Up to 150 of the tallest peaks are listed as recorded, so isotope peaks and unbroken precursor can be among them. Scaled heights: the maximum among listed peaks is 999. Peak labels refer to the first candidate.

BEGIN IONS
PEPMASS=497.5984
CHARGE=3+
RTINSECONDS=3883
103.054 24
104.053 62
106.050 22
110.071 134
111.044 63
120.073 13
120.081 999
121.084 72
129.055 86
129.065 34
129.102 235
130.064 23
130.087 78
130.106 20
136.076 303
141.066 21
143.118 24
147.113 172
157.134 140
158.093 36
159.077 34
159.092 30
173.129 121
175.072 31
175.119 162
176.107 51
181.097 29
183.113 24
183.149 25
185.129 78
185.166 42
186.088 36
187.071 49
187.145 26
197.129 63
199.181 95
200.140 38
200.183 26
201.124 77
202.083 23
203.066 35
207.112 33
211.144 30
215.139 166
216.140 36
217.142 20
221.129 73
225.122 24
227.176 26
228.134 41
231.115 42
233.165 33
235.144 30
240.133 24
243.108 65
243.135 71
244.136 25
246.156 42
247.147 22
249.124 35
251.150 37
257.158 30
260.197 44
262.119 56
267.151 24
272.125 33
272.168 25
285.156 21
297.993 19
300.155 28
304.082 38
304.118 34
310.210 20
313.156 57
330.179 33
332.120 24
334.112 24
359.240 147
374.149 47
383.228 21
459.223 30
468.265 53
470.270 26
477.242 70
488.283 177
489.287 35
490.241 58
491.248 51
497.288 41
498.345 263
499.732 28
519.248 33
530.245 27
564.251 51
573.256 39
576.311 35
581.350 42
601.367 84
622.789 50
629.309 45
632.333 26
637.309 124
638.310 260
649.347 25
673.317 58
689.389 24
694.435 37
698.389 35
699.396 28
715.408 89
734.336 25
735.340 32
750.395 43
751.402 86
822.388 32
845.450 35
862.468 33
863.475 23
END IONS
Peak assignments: 175.119 y1 +R, 246.156 y2 +A, 359.240 y3 +L, 488.283 y4 +E, 601.367 y5 +L, 715.408 y6 +N, 243.108 b2 +NQ, 374.149 b3 +M, 530.245 b5 +VG, 629.309 b6 +V, 158.093 y1-NH3, 470.270 y4-H2O, 698.389 y6-NH3, 845.450 y7-NH3, 104.053 imm(M), 120.081 imm(F), 121.084 imm(F) 13C, 489.287 y4 13C, 699.396 y6-NH3 13C
Ranked matches: {"NQMVGVFNLELAR": "confident, 99%"}
Theoretical neutral mass: 1489.7711 Da | Precursor error: +1.5 ppm | Bond coverage: 10 of 12 | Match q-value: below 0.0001 | Residues the ladder does not order: N1-Q2, V4-G5

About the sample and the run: Source organism: Maribacter sp. MAR_2009_72. Sample details: strain: MAR_2009_72 (DSM 29384); material: cells; medium: HaHa_100V with 0.3 g/L casamino acids; treatment: galactose; dose: 2 g/L; time: harvest at OD600 0.25. Proteolysis was carried out with trypsin. The instrument in this experiment was Q Exactive HF; ions were fragmented by HCD.